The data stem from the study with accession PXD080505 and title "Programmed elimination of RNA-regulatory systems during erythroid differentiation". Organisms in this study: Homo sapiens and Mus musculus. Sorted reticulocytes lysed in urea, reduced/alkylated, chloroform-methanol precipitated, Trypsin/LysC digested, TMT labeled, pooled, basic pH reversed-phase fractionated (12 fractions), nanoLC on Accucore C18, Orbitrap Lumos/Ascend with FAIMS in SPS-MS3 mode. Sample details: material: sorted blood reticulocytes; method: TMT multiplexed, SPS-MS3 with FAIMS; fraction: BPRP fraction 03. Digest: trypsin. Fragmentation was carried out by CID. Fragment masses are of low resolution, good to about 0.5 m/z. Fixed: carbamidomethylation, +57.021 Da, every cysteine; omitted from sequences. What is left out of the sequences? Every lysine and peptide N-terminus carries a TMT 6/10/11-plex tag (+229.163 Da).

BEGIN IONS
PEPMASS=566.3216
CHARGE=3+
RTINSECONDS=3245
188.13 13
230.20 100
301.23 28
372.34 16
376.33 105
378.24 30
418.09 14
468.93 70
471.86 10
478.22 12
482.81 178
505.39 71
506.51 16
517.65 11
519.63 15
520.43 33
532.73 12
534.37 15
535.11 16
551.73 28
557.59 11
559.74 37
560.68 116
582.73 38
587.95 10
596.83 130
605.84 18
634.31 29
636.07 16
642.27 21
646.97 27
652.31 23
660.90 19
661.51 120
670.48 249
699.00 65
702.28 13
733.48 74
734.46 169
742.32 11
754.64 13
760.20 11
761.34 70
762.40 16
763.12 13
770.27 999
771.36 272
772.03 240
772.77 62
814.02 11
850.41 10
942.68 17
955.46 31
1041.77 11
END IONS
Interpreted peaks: -
Sequence: unknown
Measured neutral mass: 1695.943 Da